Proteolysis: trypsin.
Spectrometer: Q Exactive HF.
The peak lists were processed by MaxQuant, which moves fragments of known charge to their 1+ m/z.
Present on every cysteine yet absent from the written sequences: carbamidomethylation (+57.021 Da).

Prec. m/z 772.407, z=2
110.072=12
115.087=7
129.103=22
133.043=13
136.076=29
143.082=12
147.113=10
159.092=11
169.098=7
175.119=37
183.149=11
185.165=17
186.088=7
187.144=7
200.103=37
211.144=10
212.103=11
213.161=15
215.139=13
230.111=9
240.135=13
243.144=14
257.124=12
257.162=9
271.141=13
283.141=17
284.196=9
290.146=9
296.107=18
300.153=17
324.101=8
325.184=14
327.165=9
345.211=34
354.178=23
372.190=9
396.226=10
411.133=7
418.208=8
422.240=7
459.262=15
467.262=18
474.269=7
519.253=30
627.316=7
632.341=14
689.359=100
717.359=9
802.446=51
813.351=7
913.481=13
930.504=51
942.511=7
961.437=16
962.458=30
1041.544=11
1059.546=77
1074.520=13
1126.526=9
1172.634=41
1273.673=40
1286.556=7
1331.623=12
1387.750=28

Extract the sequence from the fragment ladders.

Precursor m/z 772.407, charge 2+, neutral mass 1542.799 Da.

The y ions, taken from the C-terminus, build up from water plus a proton (19.018):
y1 175.119: +156.101 = R
y2 290.146: +115.027 = D
y3 418.208: +128.062 = Q
y4 519.253: +101.045 = T
y5 632.341: +113.088 = L/I
y6 689.359: +57.018 = G
y7 802.446: +113.087 = L/I
y8 930.504: +128.058 = Q
y9 1059.546: +129.042 = E
y10 1172.634: +113.088 = L/I
y11 1273.673: +101.039 = T
Remainder from the last y ion to MH+: 270.13 = a gap consistent with N + R

b fragments, read from the N-terminus, starting with one proton (1.007):
b2 143.082: +142.075 = a mass that would fit A + A
b3 200.103: +57.021 = G
b4 271.141: +71.038 = A
b5 372.190: +101.049 = T

These singly charged ions give only part of the sequence: [gap 142.075]GATLEQLGLTQDR. L stands for leucine or isoleucine, which have the same mass.

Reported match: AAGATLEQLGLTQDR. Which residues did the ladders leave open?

- AA: calculated 142.074, observed 142.075
Total: 1542.800 Da calculated, 1542.799 Da from the precursor.

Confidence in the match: near certain
Ions assigned: 175.119 = y1 +R | 290.146 = y2 +D | 418.208 = y3 +Q | 519.253 = y4 +T | 632.341 = y5 +L | 689.359 = y6 +G | 802.446 = y7 +L | 930.504 = y8 +Q | 1059.546 = y9 +E | 1172.634 = y10 +L | 1273.673 = y11 +T | 143.082 = b2 +AA | 200.103 = b3 +G | 271.141 = b4 +A | 372.190 = b5 +T | 913.481 = y8-NH3 | 1041.544 = y9-H2O | 354.178 = b5-H2O | 467.262 = b6-H2O | 115.087 = a2 | 243.144 = a4 | 187.144 = int. TL-CO | 215.139 = int. TL | 284.196 = int. LGL